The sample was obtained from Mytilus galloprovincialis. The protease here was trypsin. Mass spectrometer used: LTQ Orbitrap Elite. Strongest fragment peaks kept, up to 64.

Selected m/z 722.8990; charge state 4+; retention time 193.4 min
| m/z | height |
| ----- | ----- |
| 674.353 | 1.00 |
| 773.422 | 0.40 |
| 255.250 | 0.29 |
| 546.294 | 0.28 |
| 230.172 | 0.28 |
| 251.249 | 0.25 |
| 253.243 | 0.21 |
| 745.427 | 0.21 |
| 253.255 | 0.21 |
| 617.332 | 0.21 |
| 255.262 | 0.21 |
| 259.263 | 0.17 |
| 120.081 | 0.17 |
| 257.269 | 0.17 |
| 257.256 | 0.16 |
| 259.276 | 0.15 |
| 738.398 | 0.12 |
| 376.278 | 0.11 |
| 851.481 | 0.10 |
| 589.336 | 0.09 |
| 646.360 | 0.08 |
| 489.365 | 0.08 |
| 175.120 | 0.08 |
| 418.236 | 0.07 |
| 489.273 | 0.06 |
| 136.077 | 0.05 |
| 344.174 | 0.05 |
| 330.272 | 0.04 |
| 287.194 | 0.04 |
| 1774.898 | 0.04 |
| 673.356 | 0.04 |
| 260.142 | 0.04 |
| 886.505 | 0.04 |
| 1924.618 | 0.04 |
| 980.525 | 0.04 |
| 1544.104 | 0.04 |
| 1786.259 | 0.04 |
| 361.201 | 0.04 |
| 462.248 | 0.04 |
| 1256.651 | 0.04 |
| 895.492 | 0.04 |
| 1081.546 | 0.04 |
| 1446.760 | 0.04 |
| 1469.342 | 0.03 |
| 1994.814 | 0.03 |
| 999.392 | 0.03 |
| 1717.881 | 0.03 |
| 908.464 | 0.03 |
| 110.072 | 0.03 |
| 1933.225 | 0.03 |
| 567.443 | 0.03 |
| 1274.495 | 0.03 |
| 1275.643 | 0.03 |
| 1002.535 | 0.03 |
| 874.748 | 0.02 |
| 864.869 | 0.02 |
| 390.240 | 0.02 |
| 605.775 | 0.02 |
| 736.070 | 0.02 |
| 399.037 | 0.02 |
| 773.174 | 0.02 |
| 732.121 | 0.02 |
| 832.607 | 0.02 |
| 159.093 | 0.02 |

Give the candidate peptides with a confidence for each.
(+229.16)-GMAGAGVLAGFDK(+229.16)FQELYITWR
Est. probability: 0.99

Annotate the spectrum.
mz,ion
120.081,immonium F
136.077,immonium Y
159.093,immonium W
175.120,y1
230.172,whole tag
287.194,b1
344.174,y2-NH3
361.201,y2
390.240,a2
418.236,b2
462.248,y3
489.273,b3
546.294,b4
589.336,a5
617.332,b5
646.360,a6
674.353,b6
738.398,y5
745.427,a7
773.422,b7
851.481,y6
886.505,b8
980.525,y7

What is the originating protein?
ADP/ATP translocase (MGAL_10B012675, A0A8B6GV47), residues 277 to 298.

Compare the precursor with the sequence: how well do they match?
The theoretical m/z is 722.8938, which gives an error of +7.2 ppm.

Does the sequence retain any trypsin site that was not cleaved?
1 skipped, after K13.